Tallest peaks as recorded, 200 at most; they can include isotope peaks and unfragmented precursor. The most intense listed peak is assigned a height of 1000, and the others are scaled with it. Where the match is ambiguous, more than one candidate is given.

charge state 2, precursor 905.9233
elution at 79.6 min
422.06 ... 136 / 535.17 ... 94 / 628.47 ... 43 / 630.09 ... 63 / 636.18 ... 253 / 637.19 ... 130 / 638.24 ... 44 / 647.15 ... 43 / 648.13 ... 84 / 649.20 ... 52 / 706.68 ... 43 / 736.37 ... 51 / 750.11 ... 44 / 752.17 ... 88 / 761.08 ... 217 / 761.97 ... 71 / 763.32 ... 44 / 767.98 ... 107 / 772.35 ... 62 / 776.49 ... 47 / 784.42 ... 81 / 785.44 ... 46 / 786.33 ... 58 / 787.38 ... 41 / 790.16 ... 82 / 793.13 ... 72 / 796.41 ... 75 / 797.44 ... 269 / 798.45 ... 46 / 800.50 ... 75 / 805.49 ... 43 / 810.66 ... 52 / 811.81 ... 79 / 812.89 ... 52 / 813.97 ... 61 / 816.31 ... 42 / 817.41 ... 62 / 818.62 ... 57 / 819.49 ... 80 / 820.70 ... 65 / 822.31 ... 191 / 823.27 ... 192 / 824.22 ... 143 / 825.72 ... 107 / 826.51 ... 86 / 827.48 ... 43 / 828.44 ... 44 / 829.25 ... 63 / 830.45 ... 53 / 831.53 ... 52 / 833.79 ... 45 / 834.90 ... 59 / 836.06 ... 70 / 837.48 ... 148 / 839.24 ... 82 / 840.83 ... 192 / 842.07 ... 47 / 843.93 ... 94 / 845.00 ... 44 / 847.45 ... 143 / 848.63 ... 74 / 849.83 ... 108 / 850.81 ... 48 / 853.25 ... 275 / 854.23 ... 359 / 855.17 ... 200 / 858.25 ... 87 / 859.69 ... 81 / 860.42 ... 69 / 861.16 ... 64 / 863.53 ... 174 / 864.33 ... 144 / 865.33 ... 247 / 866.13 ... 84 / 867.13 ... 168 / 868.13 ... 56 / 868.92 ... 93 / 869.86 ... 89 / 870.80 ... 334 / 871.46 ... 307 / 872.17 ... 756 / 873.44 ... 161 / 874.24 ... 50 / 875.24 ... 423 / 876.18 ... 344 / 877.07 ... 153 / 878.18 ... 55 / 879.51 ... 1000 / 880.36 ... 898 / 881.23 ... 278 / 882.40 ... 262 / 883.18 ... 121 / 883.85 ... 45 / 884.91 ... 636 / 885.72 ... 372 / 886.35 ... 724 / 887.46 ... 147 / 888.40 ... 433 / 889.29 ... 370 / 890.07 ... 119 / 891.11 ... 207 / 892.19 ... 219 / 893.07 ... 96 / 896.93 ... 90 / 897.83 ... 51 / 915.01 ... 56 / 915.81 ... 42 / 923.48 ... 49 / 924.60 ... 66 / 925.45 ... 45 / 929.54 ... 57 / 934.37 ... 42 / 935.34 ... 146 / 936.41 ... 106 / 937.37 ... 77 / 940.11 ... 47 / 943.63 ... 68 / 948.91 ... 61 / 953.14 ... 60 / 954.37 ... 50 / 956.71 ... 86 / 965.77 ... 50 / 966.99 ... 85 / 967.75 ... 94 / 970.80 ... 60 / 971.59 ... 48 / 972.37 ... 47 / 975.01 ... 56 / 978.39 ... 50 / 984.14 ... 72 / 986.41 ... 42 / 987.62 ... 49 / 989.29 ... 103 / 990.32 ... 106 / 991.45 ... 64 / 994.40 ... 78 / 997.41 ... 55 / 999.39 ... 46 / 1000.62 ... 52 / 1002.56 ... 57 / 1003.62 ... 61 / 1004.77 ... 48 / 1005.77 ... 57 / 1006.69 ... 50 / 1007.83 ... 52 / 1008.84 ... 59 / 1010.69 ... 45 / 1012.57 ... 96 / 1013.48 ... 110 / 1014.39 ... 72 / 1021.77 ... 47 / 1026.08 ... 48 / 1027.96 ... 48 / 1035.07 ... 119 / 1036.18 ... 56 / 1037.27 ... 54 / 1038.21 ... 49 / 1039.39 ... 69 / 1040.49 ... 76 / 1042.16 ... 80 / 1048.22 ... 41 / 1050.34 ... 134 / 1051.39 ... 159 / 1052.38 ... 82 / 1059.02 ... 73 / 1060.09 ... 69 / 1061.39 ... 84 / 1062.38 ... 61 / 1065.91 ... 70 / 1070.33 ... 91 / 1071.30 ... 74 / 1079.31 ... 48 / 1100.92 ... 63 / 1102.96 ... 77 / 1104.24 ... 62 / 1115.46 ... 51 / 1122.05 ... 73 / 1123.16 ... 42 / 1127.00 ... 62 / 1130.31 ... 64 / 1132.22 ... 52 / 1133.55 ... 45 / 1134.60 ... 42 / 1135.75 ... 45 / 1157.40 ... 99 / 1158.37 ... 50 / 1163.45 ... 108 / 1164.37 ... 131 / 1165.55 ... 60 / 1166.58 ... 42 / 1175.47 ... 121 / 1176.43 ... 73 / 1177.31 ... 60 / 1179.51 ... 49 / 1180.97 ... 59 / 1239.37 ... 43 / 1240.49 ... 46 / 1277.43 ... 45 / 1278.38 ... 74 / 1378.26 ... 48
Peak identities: 422.06 -> y3, 535.17 -> y4, 636.18 -> y5, 822.31 -> y6, 935.34 -> y7, 1050.34 -> y8, 1163.45 -> y9, 648.13 -> b6, 761.08 -> b7, 989.29 -> b9, 1175.47 -> b10, 630.09 -> b6-H2O, 858.25 -> b8-H2O, 1157.40 -> b10-H2O, 896.93 -> precursor-H2O^2, 637.19 -> y5 iso1, 761.97 -> b7 iso1, 936.41 -> y7 iso1, 1158.37 -> b10-H2O iso1, 1176.43 -> b10 iso1
Likeliest peptide: DC(cam)GTDVLDLWTLM(ox)QK
Probability correct: 0.90
Modified residues: carbamidomethylation on C2 and oxidation on M13 | Molecular formula: C77H123N19O27S2 | Precursor error: +2.4 ppm | Explained intensity: 10% | Cleavages seen: 7 of 14 | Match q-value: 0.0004 | Measured neutral mass: 1809.832 Da

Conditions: Enzymatic digestion was performed using trypsin. Precursor fragmentation: CID. Fragment masses are of low resolution, good to about 0.5 m/z.